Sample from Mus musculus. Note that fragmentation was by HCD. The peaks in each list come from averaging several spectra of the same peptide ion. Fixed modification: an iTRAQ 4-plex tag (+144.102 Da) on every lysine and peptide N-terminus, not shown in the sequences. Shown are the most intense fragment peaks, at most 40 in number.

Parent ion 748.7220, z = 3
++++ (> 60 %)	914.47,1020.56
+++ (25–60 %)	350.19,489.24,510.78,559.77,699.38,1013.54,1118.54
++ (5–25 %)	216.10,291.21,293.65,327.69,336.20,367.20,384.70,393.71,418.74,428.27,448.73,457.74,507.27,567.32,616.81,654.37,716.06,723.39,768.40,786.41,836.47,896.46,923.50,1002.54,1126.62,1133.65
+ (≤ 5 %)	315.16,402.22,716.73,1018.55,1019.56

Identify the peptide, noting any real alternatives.
#1 SEQPLSQVLPSLS[+79.9663]PEHK (98%)

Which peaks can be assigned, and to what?
  291.21 y1
  428.27 y2
  654.37 y4
  327.69 y4 2+
  1118.54 y8
  559.77 y8 2+
  489.24 b3
  699.38 b5
  786.41 b6
  914.47 b7
  1013.54 b8
  1126.62 b9
  723.39 y5-H3PO4
  836.47 y6-H3PO4
  418.74 y6-H3PO4 2+
  923.50 y7-H3PO4
  1020.56 y8-H3PO4
  510.78 y8-H3PO4 2+
  1133.65 y9-H3PO4
  567.32 y9-H3PO4 2+
  768.40 b6-H2O
  896.46 b7-H2O
  716.06 prec-H3PO4 3+
  216.10 internal-SQ
  315.16 internal-SQV

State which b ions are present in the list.
b3, b5, b6, b7, b8 and b9.